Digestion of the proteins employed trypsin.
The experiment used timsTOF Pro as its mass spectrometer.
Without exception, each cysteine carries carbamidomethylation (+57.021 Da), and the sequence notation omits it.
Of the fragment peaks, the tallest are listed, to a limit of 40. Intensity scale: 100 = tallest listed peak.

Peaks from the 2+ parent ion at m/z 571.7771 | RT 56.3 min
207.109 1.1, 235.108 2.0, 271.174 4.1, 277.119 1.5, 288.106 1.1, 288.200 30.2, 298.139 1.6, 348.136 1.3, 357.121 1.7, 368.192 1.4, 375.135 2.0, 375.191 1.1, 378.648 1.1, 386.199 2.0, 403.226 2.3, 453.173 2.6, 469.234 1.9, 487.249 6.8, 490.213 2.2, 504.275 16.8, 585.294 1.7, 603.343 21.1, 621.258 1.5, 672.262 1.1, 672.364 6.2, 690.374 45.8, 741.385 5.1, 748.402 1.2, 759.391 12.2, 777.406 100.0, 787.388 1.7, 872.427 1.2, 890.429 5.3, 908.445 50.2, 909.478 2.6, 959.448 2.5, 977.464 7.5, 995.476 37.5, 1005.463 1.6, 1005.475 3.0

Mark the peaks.
207.11 is a2; 235.11 is b2; 271.17 is y2-NH3; 288.20 is y2; 348.14 is b3-H2O; 386.20 is y3-NH3; 403.23 is y3; 453.17 is b4; 487.25 is y4-NH3; 504.28 is y4; 603.34 is y5; 672.36 is y6-H2O; 690.37 is y6; 759.39 is y7-H2O; 777.41 is y7; 890.43 is y8-H2O; 908.45 is y8; 977.46 is y9-H2O; 995.48 is y9

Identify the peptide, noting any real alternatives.
FSMSSVTDLR
Chance of being right: 99%

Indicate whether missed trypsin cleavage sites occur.
No missed cleavages.

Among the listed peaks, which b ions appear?
b2 and b4.

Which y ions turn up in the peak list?
y2, y3, y4, y5, y6, y7, y8 and y9.